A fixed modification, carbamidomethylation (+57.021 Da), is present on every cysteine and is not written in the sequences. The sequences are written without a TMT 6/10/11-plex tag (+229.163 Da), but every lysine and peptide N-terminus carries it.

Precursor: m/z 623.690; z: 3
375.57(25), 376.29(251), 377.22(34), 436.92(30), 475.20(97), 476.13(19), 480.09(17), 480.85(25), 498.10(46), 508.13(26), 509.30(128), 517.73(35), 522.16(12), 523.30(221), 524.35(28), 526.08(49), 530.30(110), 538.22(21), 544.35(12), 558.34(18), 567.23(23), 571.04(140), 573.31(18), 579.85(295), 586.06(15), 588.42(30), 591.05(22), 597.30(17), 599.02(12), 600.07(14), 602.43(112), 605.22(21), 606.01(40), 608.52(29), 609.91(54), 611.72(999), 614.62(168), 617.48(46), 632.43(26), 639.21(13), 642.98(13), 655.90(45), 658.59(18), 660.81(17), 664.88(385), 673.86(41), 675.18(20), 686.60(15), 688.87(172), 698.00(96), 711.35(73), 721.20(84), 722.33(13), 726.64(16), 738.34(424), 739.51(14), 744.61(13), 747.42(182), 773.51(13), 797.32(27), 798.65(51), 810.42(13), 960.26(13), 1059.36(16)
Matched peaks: 376.29 [y(1) +K] | 523.30 [y(2) +F] | 711.35 [y(4) +ST] | 480.85 [b(6)²⁺] | 530.30 [b(7)²⁺ +V] | 579.85 [b(8)²⁺ +V] | 673.86 [b(10)²⁺ +ST] | 747.42 [b(11)²⁺ +F] | 571.04 [b(8)-H2O²⁺] | 614.62 [b(9)-H2O²⁺] | 664.88 [b(10)-H2O²⁺] | 738.34 [b(11)-H2O²⁺] | 377.22 [y(1) 13C] | 524.35 [y(2) 13C]
Sequences that fit:
  IQTQMEVVSTFK, fairly confident, 90%
Share of listed intensity explained: 47%
Bonds covered: 5 of 11
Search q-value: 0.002
Protein match: Calcium-transporting ATPase (Atp2b3, A2ALL9)
Protein positions: 1111-1122
Observed mass: 1868.048 Da
Residues whose order the peaks leave open: I1-E6, S9-T10

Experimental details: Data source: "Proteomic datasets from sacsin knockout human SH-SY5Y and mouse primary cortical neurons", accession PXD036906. The material is from Mus musculus. Enzyme: trypsin. Fragmentation = CID. The fragment scans are low resolution (about ±0.5 m/z).